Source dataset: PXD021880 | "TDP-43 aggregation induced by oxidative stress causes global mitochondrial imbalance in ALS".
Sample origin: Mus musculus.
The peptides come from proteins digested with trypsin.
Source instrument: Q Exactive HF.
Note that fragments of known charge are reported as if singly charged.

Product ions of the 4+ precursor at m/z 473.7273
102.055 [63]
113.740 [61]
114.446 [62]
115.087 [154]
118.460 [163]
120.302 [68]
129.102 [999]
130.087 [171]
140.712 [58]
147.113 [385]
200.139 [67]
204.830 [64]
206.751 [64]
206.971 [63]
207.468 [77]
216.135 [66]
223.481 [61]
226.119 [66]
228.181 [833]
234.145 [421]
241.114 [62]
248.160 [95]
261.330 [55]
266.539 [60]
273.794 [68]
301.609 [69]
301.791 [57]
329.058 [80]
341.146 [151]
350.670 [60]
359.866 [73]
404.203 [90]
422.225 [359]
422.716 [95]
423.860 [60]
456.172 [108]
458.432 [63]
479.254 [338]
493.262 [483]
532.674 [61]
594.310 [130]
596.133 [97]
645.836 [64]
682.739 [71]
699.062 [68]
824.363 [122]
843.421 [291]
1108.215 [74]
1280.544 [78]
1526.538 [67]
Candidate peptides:
#1 AKKQEEEPQDDTASTSK - very high
Modifications: none | Molecular formula: C76H126N22O34 | Error: -0.3 ppm | Bond coverage: 8 of 16 | Protein match: Nucleolar RNA helicase 2 (Ddx21, Q9JIK5) | Organism: Mus musculus | Measured neutral mass: 1890.880 Da
Identified fragments: 147.113: y1; 234.145: y2; 422.225: y4; 493.262: y5; 594.310: y6; 824.363: y8; 200.139: b2; 843.421: b7; 129.102: y1-18; 130.087: y1-17; 216.135: y2-18; 341.146: PQD internal; 456.172: PQDD internal; 102.055: imm(E)